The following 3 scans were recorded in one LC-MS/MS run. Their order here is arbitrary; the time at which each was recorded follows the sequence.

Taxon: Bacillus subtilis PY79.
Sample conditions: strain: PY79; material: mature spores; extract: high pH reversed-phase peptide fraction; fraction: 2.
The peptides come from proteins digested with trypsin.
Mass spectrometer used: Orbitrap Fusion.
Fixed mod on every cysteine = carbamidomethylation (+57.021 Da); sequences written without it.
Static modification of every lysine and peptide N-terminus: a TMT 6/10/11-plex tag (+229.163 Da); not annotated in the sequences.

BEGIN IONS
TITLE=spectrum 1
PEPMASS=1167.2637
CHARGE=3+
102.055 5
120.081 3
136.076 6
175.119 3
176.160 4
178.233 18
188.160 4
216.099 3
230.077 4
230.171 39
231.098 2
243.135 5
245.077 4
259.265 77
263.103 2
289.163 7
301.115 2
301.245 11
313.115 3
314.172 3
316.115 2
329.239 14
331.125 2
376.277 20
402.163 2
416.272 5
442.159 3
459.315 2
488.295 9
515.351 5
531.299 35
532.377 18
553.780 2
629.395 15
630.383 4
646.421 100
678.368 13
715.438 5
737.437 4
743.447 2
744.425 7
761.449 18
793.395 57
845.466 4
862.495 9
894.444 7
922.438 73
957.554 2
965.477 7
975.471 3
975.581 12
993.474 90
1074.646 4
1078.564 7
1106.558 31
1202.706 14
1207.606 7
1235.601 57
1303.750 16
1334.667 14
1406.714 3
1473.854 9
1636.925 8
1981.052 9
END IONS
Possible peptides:
1) VSDFDEALEVANNTEYGLTGAVITN(+0.98)NRK, probability 0.90
2) VSDFDEALEVANNTEYGLTGAVITNN(+0.98)RK, probability 0.05
Positional isomers that this scan does not fully resolve.
Peak labels under the best match: 646.421 = y3, 993.474 = b7, 922.438 = b6, 1235.601 = b9, 793.395 = b5, 230.171 = cleaved tag, 531.299 = b3, 1106.558 = b8, 376.277 = y1, 761.449 = y4, 532.377 = y2, 1303.750 = y10, 629.395 = y3-17, 1334.667 = b10, 329.239 = b1, 1202.706 = y9, 678.368 = b4, 975.581 = y6, 301.245 = a1, 488.295 = y6^2, 862.495 = y5, 1981.052 = y16, 1473.854 = y12, 1636.925 = y13, 965.477 = a7, 894.444 = a6, 1078.564 = a8, 1207.606 = a9, 744.425 = y4-17, 136.076 = imm(Y), 416.272 = b2, 243.135 = int. LE, 515.351 = y2-17, 102.055 = imm(E), 845.466 = y5-17, 230.077 = int. N(+0.98)N, 1074.646 = y7, 245.077 = int. DE, 737.437 = y12^2, 216.099 = int. NT, 313.115 = int. TN(+0.98)N-18, 120.081 = imm(F), 314.172 = int. EAL, 975.471 = b7-18, 316.115 = int. DEA, 263.103 = int. DF, 231.098 = int. TE, 331.125 = int. TN(+0.98)N
Eluted at 87.2 min

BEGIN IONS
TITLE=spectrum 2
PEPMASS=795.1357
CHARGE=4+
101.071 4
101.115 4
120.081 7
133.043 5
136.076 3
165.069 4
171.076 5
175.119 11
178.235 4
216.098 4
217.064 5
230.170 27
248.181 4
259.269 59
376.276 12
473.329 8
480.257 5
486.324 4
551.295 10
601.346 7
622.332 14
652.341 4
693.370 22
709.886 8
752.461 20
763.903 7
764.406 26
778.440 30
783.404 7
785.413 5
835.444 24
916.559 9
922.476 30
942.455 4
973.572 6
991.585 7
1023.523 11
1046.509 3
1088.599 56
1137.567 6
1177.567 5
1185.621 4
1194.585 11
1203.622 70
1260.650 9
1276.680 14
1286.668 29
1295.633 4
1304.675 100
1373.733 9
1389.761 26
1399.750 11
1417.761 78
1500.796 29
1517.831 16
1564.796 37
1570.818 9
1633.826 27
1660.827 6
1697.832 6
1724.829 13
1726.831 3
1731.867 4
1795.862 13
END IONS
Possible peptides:
1) AKEEGN(+0.98)DTIM(+15.99)CASTGNTSAAAAAYAAR, probability 0.98
Peak labels: 1304.675 = b8, 1417.761 = b9, 1203.622 = b7, 1088.599 = b6, 1564.796 = b10, 922.476 = y10, 1286.668 = b8-18, 1500.796 = b10-64, 230.170 = cleaved tag, 1389.761 = a9, 764.406 = y8, 835.444 = y9, 693.370 = y7, 622.332 = y6, 1276.680 = a8, 1724.829 = b11, 1795.862 = b12, 1023.523 = y11, 1399.750 = b9-18, 175.119 = y1, 1194.585 = y13, 551.295 = y5, 916.559 = b4, 1137.567 = y12, 1660.827 = b11-64, 973.572 = b5, 480.257 = y4, 1177.567 = y13-17, 133.043 = imm(C(cam)), 1731.867 = b12-64, 1185.621 = b7-18, 1295.633 = y14, 216.098 = int. NT, 136.076 = imm(Y)
Eluted at 43.3 min

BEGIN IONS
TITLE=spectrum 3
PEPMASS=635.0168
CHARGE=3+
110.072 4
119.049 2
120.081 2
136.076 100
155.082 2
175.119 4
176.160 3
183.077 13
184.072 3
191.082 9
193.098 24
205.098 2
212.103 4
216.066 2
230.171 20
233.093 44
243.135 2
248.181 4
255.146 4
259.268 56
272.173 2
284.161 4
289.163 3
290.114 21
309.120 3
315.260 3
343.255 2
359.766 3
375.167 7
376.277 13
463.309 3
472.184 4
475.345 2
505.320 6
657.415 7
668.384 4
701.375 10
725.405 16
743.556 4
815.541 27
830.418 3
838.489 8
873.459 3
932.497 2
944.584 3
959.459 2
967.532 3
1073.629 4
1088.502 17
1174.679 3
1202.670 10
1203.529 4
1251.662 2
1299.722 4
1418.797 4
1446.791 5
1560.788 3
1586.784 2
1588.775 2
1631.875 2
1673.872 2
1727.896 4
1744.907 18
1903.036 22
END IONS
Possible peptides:
1) IKN(+0.98)EEEPFANPR, probability 0.99
Peak labels: 815.541 = b3, 1903.036 = precursor, 230.171 = cleaved tag, 1088.502 = y9, 1202.670 = b6, 701.375 = y6, 1446.791 = b8, 1203.529 = y10, 255.146 = y2-17, 175.119 = y1, 1299.722 = b7, 1073.629 = b5, 1418.797 = a8, 1174.679 = a6, 315.260 = a1, 1560.788 = y11, 944.584 = b4, 830.418 = y7, 959.459 = y8, 272.173 = y2, 1631.875 = b10, 343.255 = b1, 120.081 = imm(F)
Eluted at 46.2 min